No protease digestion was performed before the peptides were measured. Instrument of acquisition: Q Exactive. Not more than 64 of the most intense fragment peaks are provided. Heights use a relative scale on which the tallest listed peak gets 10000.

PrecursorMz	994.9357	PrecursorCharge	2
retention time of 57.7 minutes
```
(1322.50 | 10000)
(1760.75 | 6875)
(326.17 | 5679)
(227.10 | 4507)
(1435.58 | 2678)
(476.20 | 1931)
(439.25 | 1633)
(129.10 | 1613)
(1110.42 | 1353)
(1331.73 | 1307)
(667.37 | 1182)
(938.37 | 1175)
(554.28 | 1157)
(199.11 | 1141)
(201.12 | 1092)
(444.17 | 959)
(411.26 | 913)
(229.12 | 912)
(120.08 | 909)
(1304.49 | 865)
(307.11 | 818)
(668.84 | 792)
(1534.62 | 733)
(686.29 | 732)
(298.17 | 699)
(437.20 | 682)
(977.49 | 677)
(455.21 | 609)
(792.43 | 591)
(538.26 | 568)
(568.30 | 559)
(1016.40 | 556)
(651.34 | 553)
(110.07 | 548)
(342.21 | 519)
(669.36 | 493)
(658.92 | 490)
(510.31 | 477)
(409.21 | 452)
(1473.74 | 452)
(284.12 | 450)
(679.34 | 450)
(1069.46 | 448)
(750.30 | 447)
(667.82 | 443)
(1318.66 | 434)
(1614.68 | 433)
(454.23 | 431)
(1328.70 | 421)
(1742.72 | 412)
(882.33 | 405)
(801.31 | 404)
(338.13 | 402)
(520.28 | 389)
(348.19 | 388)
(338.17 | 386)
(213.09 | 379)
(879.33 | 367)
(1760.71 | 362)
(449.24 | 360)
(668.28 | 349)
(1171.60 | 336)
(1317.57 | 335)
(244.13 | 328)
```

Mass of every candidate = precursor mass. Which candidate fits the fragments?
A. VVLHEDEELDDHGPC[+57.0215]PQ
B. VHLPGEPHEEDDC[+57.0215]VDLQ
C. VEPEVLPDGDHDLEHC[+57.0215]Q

VEPEVLPDGDHDLEHC[+57.0215]Q, labeled C.

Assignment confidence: 0.99
Peak identities: 110.07 (imm H), 199.11 (internal-EP-CO), 201.12 (a2), 213.09 (internal-PD), 227.10 (internal-EP), 229.12 (b2), 298.17 (a3), 307.11 (y2), 326.17 (b3), 437.20 (b4-H2O), 439.25 (internal-PEVL), 444.17 (y3), 455.21 (b4), 554.28 (b5), 667.37 (b6), 668.28 (y5-H2O), 686.29 (y5), 801.31 (y6), 938.37 (y7), 1110.42 (y9), 1304.49 (y11-H2O), 1322.50 (y11), 1435.58 (y12), 1742.72 (y15-H2O), 1760.75 (y15)